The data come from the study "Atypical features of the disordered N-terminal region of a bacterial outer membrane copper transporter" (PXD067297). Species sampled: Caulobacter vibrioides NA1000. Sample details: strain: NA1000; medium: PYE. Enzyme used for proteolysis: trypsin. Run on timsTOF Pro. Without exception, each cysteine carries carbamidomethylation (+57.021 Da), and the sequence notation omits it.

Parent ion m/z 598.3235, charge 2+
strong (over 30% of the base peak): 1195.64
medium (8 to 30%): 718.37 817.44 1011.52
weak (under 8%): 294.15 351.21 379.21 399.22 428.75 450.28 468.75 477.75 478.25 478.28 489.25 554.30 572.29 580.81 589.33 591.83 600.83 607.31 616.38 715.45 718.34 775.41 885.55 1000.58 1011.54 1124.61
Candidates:
- ALGHVQ(deam)SVVER [0.99]
Modified residues: deamidation on Q6
Calculated mass: 1194.6357 Da
Mass error: -2.7 ppm
Bond coverage: 6 of 10
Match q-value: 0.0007
From protein: Beta sliding clamp (dnaN, B8GXP6)
Protein positions: 13-23
Precursor neutral mass: 1194.632 Da
Stretches of unproven order: S7-R11
Ion assignments: 1195.64 = p, 718.37 = y6, 817.44 = y7, 1011.52 = y9, 589.33 = y5, 478.25 = y8²⁺ isotope, 477.75 = y8²⁺, 478.28 = b5, 1124.61 = y10, 379.21 = b4, 607.31 = b6, 450.28 = a5, 294.15 = GHV internal, 775.41 = b8-H2O, 468.75 = y8-H2O²⁺, 351.21 = a4, 554.30 = y10-NH3²⁺